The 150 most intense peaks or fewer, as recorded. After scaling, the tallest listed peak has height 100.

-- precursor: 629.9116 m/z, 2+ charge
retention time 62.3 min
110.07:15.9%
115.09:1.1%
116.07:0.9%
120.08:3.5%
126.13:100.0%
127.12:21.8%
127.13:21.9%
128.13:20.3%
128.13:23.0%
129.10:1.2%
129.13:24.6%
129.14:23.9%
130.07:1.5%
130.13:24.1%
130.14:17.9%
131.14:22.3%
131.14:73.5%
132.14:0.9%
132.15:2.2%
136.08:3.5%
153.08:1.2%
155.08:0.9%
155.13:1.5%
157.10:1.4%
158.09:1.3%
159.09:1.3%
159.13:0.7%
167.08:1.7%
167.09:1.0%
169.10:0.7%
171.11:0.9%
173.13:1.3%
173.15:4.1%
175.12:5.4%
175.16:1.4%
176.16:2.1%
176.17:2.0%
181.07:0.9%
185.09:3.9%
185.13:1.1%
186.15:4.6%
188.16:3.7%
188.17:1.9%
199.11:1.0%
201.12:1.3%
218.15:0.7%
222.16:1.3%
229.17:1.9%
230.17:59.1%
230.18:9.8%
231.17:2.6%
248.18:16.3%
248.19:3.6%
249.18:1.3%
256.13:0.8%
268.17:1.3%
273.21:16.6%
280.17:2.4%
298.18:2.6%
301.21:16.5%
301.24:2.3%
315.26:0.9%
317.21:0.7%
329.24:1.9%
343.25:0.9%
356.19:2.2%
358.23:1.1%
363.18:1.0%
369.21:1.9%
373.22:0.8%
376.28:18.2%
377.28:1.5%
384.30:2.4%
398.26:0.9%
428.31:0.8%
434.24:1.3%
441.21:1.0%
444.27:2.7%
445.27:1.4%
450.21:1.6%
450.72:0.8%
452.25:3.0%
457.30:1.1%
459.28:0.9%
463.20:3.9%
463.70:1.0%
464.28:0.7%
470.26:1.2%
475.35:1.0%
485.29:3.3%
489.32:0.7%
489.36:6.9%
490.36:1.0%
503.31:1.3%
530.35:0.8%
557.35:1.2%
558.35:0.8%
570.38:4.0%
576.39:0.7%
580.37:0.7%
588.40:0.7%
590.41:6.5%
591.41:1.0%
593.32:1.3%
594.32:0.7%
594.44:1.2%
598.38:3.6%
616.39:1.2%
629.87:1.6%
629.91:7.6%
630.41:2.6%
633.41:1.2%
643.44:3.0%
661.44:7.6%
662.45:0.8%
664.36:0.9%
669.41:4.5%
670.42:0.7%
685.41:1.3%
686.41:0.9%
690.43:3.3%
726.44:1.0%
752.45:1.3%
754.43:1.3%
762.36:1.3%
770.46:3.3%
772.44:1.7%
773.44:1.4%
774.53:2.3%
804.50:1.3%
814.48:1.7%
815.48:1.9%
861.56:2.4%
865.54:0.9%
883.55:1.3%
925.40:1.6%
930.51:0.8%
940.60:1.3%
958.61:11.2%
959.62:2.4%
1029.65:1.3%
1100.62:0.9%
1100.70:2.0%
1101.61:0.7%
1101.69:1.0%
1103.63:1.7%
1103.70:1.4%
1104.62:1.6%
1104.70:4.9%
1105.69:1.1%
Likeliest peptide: [TMT6plex]-APSIATIK[TMT6plex]
Conf.: 85%
Could also be: [TMT6plex]-APSLATLK[TMT6plex] (prob. 10%)
Error: +1.9 ppm
Share of listed intensity explained: 75%
Bonds covered: 7 of 7
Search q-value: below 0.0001
Stretches of unproven order: none
Peak assignments under the best match:
126.13,reporter ion
131.14,reporter ion
230.17,whole tag
129.13,reporter ion
130.13,reporter ion
129.14,reporter ion
128.13,reporter ion
131.14,reporter ion
127.13,reporter ion
127.12,reporter ion
128.13,reporter ion
376.28,y1
130.14,reporter ion
273.21,a1
301.21,b1
958.61,y7
661.44,y4
629.91,parent^2+
489.36,y2
590.41,y3
669.41,b5
570.38,a4
598.38,b4
770.46,b6
485.29,b3
643.44,y4-H2O
298.18,PSI internal
630.41,parent^2+ iso1
231.17,whole tag iso1
280.17,PSI-H2O internal
959.62,y7 iso1
861.56,y6
774.53,y5
132.15,reporter ion iso1
369.21,PSIA internal
377.28,y1 iso1
752.45,b6-H2O
883.55,b7
940.60,y7-H2O
470.26,PSIAT internal
457.30,a3
490.36,y2 iso1
591.41,y3 iso1
132.14,reporter ion iso1
865.54,b7-H2O
398.26,b2
662.45,y4 iso1
580.37,b4-H2O
670.42,b5 iso1

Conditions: organism=Homo sapiens. The sample: run type: fraction series; material: cells; fraction: 6. Digestion of the proteins employed trypsin. Acquired on Q Exactive HF with HCD.